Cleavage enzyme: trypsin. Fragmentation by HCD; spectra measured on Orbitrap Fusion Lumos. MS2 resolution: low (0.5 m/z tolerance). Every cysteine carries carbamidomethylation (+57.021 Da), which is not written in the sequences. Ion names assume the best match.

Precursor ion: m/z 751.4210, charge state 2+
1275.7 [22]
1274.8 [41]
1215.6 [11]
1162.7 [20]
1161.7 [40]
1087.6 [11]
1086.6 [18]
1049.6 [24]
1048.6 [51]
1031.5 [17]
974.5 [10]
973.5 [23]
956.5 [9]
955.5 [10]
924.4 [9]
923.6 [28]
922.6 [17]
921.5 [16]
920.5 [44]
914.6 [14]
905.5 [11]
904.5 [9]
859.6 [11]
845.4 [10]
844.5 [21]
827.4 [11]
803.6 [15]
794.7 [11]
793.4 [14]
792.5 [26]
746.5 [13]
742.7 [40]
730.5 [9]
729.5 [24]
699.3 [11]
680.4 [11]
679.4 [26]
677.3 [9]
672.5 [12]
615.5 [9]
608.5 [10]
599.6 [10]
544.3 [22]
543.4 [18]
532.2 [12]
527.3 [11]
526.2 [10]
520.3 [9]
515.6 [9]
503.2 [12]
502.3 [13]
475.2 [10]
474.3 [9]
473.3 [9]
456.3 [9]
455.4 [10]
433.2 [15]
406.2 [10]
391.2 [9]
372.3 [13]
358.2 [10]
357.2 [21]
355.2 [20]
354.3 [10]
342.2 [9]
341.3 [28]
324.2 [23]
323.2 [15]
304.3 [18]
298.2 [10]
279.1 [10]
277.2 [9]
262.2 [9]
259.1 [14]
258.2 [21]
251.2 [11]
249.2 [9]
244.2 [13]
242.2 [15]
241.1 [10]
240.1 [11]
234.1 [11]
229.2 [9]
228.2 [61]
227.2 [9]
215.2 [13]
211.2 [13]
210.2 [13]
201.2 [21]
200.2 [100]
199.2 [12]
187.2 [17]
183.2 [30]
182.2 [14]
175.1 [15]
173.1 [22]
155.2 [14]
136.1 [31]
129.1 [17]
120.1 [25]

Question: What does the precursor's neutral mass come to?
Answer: That works out to 1500.827 Da: (m/z − 1.00728) × 2.

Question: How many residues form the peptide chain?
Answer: The peptide has 12 residues.

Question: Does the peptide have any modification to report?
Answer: None.

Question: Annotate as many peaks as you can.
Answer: y1 +R = 175.1, y2 +E = 304.3, y3 +E = 433.2, y4 +V = 532.2, y5 +F = 679.4, y6 +L = 792.5, y7 +Q = 920.5, y8 +Q = 1048.6, y9 +L = 1161.7, y10 +L = 1274.8, b2 +QV = 228.2, b3 +L = 341.3, b2-H2O = 210.2, b3-H2O = 323.2, b3-NH3 = 324.2, a2 = 200.2, parent-H2O²⁺ = 742.7, F immonium = 120.1, y5 M+1 = 680.4, y6 M+1 = 793.4, y7 M+1 = 921.5, y8 M+1 = 1049.6, y9 M+1 = 1162.7, y10 M+1 = 1275.7

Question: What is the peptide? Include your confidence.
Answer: QVLLQQLFVEER (99%)

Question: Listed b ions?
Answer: b2 and b3.

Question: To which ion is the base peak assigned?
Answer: m/z 200.2 is a2: the first 2 residues (QV), charge 1+, minus CO.